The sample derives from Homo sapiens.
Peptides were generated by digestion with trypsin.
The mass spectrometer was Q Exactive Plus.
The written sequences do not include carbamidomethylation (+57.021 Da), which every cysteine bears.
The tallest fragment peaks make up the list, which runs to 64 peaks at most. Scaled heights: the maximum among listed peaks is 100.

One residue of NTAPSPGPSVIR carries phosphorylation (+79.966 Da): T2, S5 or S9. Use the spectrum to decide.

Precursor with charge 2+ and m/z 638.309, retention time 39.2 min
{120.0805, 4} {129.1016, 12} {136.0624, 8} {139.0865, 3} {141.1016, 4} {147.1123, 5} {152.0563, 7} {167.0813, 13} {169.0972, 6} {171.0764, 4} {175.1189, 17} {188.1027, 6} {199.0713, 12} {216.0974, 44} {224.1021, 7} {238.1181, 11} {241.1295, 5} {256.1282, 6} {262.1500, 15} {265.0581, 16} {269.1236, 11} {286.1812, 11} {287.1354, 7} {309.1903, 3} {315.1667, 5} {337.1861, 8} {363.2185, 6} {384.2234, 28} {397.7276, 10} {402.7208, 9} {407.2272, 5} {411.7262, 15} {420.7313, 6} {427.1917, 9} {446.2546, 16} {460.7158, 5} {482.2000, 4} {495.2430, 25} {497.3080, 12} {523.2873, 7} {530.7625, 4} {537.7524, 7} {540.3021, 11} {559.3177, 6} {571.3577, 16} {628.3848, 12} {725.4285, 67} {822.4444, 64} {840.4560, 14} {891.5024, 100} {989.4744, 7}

It sits on S5: NTAPS[Phospho]PGPSVIR. With the modification on S5 there is a fit to b2 at 216.0974, b3 at 287.1354 and y9++ at 495.2430; with it on T2 there is not. Compatible with y5 at 571.3577, y6 at 628.3848 and y7 at 725.4285: S5. Not compatible: S9.

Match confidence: 0.99
Annotation: int. AP-CO = 141.10; int. AP = 169.10; y1 = 175.12; a2 = 188.10; b2-NH3 = 199.07; b2 = 216.10; int. PS[Phospho] = 265.06; b3-H2O = 269.12; b3 = 287.14; y7++ = 363.22; y8-H3PO4++ = 397.73; y9-H3PO4++ = 446.25; y9++ = 495.24; y10++ = 530.76; y5 = 571.36; y6 = 628.38; y7 = 725.43; y9-H3PO4 = 891.50; y9 = 989.47